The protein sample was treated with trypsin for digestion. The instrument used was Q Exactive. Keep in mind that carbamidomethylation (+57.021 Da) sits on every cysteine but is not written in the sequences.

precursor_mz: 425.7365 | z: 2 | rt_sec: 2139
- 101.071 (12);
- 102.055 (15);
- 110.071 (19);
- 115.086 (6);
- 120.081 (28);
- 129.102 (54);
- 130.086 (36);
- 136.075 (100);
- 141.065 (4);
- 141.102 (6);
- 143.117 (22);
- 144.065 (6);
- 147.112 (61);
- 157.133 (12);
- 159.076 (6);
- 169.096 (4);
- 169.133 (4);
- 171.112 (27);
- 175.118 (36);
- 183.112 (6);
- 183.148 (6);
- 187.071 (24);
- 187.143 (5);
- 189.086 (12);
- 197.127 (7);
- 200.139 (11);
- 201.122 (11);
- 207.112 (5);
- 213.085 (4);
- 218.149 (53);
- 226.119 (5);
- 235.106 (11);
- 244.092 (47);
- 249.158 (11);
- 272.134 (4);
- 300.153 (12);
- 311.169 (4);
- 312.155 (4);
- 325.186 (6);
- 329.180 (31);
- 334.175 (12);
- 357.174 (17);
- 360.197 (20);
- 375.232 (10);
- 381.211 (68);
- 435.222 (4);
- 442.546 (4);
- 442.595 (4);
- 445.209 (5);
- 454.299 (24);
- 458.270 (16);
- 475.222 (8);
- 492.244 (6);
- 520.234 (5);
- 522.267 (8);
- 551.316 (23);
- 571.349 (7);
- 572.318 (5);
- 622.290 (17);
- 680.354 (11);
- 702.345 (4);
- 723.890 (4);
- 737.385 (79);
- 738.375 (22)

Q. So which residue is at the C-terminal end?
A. That is lysine (K).

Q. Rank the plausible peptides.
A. IGEGLYAK
P(correct): 99%

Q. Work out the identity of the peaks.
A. 147.112 is y1; 218.149 is y2; 381.211 is y3; 551.316 is y5; 680.354 is y6; 737.385 is y7; 171.112 is b2; 300.153 is b3; 357.174 is b4; 129.102 is y1-H2O; 130.086 is y1-NH3; 200.139 is y2-H2O; 201.122 is y2-NH3; 143.117 is a2; 329.180 is a4; 159.076 is GE-CO internal; 187.071 is GE internal; 207.112 is YA-CO internal; 235.106 is YA internal; 244.092 is GEG internal; 334.175 is GLY internal; 102.055 is Imm-E; 136.075 is Imm-Y

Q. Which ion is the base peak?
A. m/z 136.075 corresponds to Imm-Y, i.e. the immonium ion of tyrosine.

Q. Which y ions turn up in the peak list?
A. y1, y2, y3, y5, y6 and y7.

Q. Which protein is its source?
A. phenylalanine--tRNA ligase (HMPREF9195_00394, A0AA87TFL4, Treponema medium), residues 23 to 30.